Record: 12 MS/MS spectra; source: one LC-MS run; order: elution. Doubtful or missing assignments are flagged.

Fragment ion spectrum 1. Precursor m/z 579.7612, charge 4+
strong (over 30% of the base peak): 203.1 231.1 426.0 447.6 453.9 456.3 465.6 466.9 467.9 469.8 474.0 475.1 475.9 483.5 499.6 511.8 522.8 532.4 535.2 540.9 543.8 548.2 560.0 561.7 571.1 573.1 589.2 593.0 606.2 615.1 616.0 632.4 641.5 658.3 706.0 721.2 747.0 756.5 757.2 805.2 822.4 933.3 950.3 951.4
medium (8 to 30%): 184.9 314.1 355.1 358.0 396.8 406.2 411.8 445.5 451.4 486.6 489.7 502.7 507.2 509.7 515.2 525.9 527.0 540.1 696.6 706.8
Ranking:
* KTDEN[+0.9840]SETETTEQTDTETKK 95%
Chemical formula: C91H150N24O46 | Order taken from the database: K1-E4, N5-E7, T16-K20
Ions assigned: 411.8 y7 2+, 474.0 b4, 540.1 y9 2+, 606.2 y5, 641.5 y11 2+, 696.6 y12-H2O 2+ or y18 3+, 706.0 y12 2+, 721.2 y6, 756.5 y13 2+, 805.2 b7, 822.4 y7, 950.3 y8, 951.4 y8 isotope

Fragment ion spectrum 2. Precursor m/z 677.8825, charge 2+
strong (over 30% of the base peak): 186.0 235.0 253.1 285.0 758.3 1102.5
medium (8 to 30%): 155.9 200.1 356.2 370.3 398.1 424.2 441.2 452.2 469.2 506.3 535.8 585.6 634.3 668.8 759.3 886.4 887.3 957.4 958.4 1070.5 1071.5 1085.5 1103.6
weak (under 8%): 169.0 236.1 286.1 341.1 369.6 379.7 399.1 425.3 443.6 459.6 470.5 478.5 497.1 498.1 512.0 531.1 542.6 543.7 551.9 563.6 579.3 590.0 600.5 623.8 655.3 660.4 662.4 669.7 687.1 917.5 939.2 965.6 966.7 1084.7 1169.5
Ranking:
* GQVLAKPGTIHPH 99%
Chemical formula: C61H99N19O16 | Peptide ends: one end was not made by the enzyme | Order taken from the database: G1-Q2, P7-I10
Ions assigned: 155.9 y1, 169.0 b2-NH3, 186.0 b2, 235.0 y2-H2O, 253.1 y2, 285.0 b3, 379.7 y7 2+, 398.1 b4, 441.2 a5, 443.6 y8 2+, 452.2 b5-NH3, 469.2 b5, 535.8 y10 2+, 579.3 b6-H2O, 585.6 y11 2+, 668.8 p-H2O 2+, 758.3 y7, 759.3 y7 isotope, 886.4 y8, 957.4 y9, 958.4 y9 isotope, 965.6 b10, 1070.5 y10, 1071.5 y10 isotope, 1085.5 b11-NH3, 1102.5 b11, 1103.6 b11 isotope, 1169.5 y11

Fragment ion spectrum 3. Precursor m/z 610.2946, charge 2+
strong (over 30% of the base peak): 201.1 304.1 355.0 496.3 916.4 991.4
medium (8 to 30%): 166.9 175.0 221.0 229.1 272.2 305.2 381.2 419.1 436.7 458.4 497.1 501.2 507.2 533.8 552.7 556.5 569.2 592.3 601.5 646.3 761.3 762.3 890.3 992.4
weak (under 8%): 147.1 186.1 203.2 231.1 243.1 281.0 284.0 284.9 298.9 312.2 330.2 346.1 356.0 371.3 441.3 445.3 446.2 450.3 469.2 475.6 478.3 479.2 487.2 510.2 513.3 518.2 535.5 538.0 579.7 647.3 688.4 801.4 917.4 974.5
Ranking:
* DITEDKVDER 99%
Chemical formula: C49H82N14O22 | Peptide ends: one end was not made by the enzyme | Order taken from the database: none
Ions assigned: 175.0 y1, 201.1 a2, 229.1 b2, 304.1 y2, 312.2 b3-H2O, 330.2 b3, 381.2 y6 2+, 419.1 y3, 436.7 y7-H2O 2+, 441.3 b4-H2O, 496.3 y8 2+, 501.2 y4-NH3, 518.2 y4, 552.7 y9 2+, 601.5 p-H2O 2+, 646.3 y5, 647.3 y5 isotope, 761.3 y6, 762.3 y6 isotope, 801.4 b7, 890.3 y7, 916.4 b8, 917.4 b8 isotope, 991.4 y8, 992.4 y8 isotope

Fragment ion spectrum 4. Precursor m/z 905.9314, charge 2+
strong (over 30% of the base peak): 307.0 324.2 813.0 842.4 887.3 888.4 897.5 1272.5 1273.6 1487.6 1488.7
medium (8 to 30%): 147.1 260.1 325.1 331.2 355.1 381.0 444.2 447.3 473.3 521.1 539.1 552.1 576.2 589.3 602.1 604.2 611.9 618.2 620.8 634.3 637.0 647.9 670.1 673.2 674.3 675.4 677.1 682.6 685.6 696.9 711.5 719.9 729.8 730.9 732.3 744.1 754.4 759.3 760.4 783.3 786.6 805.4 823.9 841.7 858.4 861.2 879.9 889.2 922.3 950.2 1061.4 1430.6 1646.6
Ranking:
* WHGSAPNAEQC[+57.0215]ELALK 99%
Chemical formula: C78H119N23O25S | Peptide ends: one end was not made by the enzyme | Order taken from the database: S4-A5, P6-E9, Q10-E12
Ions assigned: 147.1 y1, 260.1 y2, 324.2 b2, 331.2 y3, 381.0 b3, 444.2 y4, 521.1 b5-H2O, 539.1 b5, 618.2 b6-H2O, 637.0 y11 2+, 732.3 b7-H2O, 813.0 y15 2+, 950.2 b9, 1061.4 b10-NH3 or y9, 1272.5 y11, 1273.6 y11 isotope, 1430.6 y13, 1487.6 y14, 1488.7 y14 isotope, 1646.6 b15-H2O

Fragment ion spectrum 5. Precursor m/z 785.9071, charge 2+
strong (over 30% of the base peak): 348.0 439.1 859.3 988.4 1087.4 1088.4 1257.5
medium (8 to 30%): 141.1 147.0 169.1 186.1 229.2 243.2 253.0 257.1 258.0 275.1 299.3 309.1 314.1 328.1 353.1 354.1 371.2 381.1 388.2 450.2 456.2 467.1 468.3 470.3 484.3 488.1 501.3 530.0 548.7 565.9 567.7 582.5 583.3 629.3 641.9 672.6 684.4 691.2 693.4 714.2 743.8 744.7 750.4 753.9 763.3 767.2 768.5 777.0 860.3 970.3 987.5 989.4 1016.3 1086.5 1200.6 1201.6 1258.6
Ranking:
* ANQGLVEDN[+0.9840]QLIQK 85%
* ANQGLVEDNQ[+0.9840]LIQK 10%
The peaks do not settle the modification site.
Chemical formula: C66H111N19O25 | Order taken from the database: D8-N9
Ions assigned for the first candidate: 147.0 y1, 169.1 b2-NH3, 186.1 b2, 257.1 y2-H2O, 275.1 y2, 314.1 b3, 353.1 b4-H2O, 354.1 b4-NH3, 371.2 b4 or y3-NH3, 388.2 y3, 456.2 a5, 484.3 y4-NH3 or b5, 501.3 y4, 583.3 b6, 629.3 y5, 693.4 y12 2+, 750.4 y13 2+, 777.0 p-H2O 2+, 859.3 y7, 860.3 y7 isotope, 988.4 y8, 989.4 y8 isotope, 1087.4 y9, 1088.4 y9 isotope, 1200.6 y10, 1201.6 y10 isotope, 1257.5 y11, 1258.6 y11 isotope

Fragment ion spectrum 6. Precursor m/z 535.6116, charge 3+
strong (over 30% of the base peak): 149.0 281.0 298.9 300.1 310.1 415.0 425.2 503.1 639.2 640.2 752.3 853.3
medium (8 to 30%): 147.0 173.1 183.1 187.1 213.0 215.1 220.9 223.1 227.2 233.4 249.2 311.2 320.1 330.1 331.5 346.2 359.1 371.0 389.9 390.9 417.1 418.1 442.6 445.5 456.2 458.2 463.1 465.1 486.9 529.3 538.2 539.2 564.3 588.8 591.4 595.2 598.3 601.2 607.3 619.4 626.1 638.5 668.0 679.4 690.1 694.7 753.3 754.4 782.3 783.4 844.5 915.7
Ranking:
* VKPDSYYITLN[+0.9840]YK 98%
Chemical formula: C76H113N15O23 | Order taken from the database: V1-Y6
Ions assigned: 147.0 y1, 213.0 y3 2+, 310.1 y2, 320.1 y5 2+, 425.2 y3, 458.2 y7 2+, 538.2 y4, 539.2 y4 isotope, 639.2 y5, 752.3 y6, 853.3 b7

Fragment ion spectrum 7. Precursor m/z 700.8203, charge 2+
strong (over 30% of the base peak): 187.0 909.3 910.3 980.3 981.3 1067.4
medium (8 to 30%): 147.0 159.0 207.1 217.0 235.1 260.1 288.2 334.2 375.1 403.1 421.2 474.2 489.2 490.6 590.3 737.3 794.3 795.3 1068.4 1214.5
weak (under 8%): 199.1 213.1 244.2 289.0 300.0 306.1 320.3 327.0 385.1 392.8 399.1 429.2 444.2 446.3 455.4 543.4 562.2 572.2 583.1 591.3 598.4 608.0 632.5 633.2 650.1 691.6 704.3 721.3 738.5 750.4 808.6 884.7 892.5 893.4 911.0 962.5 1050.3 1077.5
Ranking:
* GEFSAN[+0.9840]GFTNDLK 95%
Chemical formula: C61H89N15O23 | Order taken from the database: G1-E2
Ions assigned: 147.0 y1, 159.0 a2, 187.0 b2, 260.1 y2, 306.1 a3, 334.2 b3, 375.1 y3, 403.1 b4-H2O, 421.2 b4, 455.4 y8 2+, 474.2 b5-H2O, 489.2 y4, 490.6 y9 2+, 572.2 y5-H2O, 590.3 y5, 591.3 y5 isotope, 737.3 y6, 794.3 y7, 795.3 y7 isotope, 909.3 y8, 910.3 y8 isotope, 962.5 y9-H2O, 980.3 y9, 981.3 y9 isotope, 1067.4 y10, 1068.4 y10 isotope, 1214.5 y11

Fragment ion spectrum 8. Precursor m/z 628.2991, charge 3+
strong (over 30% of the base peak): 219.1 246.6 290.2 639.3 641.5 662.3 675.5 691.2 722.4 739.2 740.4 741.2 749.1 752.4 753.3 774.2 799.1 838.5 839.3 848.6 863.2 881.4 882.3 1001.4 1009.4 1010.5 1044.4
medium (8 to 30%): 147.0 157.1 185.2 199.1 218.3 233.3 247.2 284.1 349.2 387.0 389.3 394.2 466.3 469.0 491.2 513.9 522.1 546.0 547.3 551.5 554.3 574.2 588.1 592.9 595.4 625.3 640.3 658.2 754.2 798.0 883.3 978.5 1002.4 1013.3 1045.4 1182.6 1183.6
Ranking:
* KFYEAIEYVNM[+15.9949]EMAK picked at isotope +1 90%
* KFYEAIEYVNMEM[+15.9949]AK picked at isotope +1 10%
The peaks do not settle the modification site.
Chemical formula: C85H128N18O26S2 | Order taken from the database: K1-Y3, M11-E12, M13-A14
Ions assigned for the first candidate: 147.0 y1, 349.2 y3, 513.9 b8-H2O 2+, 625.3 y5, 639.3 b5, 640.3 b5 isotope, 658.2 y11 2+, 722.4 y12 2+, 739.2 y6, 752.4 b6, 838.5 y7, 881.4 b7, 882.3 b7 isotope, 1001.4 y8, 1002.4 y8 isotope, 1044.4 b8, 1045.4 b8 isotope

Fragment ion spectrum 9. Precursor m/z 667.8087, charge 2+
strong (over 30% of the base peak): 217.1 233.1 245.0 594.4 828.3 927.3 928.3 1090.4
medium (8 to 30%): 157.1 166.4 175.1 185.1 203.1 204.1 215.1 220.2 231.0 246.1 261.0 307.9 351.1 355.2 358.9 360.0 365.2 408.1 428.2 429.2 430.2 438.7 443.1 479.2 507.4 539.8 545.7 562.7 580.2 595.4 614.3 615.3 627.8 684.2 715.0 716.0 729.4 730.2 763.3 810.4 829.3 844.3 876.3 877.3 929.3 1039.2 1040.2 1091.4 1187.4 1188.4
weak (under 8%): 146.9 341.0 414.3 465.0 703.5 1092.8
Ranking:
* FPYVC[+57.0215]SQ[+0.9840]TFGK 80%
Ions assigned: 146.9 y1, 204.1 y2, 217.1 a2, 245.0 b2, 351.1 y3, 408.1 b3, 479.2 a4, 545.7 y9 2+, 594.4 y10 2+, 828.3 y7, 829.3 y7 isotope, 927.3 y8, 928.3 y8 isotope, 1090.4 y9, 1091.4 y9 isotope, 1187.4 y10, 1188.4 b10

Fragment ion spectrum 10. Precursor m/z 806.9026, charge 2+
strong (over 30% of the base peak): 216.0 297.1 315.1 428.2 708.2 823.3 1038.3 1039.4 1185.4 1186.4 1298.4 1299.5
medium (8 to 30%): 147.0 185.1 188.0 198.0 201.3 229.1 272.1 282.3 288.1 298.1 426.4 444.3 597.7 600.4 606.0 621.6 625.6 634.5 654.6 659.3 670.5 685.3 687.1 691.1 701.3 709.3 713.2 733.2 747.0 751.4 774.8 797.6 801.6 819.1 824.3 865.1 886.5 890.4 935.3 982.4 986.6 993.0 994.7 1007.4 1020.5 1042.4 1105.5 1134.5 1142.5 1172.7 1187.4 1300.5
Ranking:
* NTVIFSQN[+0.9840]SGFEIR 95%
Chemical formula: C71H109N19O24 | Order taken from the database: N1-T2, S6-Q7, S9-E12, I13-R14
Ions assigned: 188.0 a2, 198.0 b2-H2O, 216.0 b2, 288.1 y2, 297.1 b3-H2O, 315.1 b3, 428.2 b4, 708.2 y6, 709.3 y6 isotope, 823.3 y7, 824.3 y7 isotope, 1038.3 y9, 1039.4 y9 isotope, 1185.4 y10, 1186.4 y10 isotope, 1298.4 y11

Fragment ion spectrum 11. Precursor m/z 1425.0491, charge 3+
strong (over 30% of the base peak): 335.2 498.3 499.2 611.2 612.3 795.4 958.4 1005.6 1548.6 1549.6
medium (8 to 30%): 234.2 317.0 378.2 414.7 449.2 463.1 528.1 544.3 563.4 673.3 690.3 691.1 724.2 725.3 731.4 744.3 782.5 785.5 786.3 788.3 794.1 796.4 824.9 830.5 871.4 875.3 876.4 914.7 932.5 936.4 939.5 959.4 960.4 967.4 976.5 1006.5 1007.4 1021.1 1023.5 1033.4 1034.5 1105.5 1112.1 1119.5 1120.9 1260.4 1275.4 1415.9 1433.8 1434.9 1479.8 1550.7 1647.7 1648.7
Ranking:
* TFEALGANATPMAFNELFTALQQGTVDGQENPIAIIYTSK picked at isotope +1 85%
Chemical formula: C191H295N47O62S | Order taken from the database: T1-E3, L5-A7, N8-A9, P11-V26, G28-E30, P32-I33, S39-K40
Ions assigned: 234.2 y2, 335.2 y3, 378.2 b3, 449.2 b4, 498.3 y4, 499.2 y4 isotope, 544.3 b5-H2O, 611.2 y5, 612.3 y5 isotope, 690.3 b7, 724.2 y6, 786.3 b8-H2O, 795.4 y7, 796.4 y7 isotope, 875.3 b9, 958.4 b10-H2O, 959.4 b10-H2O isotope, 976.5 b10, 1005.6 y9, 1006.5 y9 isotope, 1119.5 y10, 1433.8 y13, 1434.9 y13 isotope, 1548.6 y14, 1647.7 y15 or b16-H2O

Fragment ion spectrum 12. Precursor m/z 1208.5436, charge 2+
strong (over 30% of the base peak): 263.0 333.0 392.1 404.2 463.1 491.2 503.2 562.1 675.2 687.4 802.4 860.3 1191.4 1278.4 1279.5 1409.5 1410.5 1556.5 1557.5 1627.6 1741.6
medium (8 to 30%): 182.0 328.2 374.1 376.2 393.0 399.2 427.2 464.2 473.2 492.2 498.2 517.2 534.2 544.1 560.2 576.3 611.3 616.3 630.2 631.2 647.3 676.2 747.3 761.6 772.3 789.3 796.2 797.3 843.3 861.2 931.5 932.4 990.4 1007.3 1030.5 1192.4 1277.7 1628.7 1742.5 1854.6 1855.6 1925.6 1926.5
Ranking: no peptide assigned

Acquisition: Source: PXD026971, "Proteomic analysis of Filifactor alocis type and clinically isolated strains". Organism of origin: Filifactor alocis. Recorded for this sample: material: cells; medium: fastidious anaerobe agar; time: 3 days; extract: tryptic digest (PreOmics iST). The digest was prepared with trypsin. MS instrument: Orbitrap Fusion | fragmentation: HCD. Fragment m/z values are accurate only to about 0.5.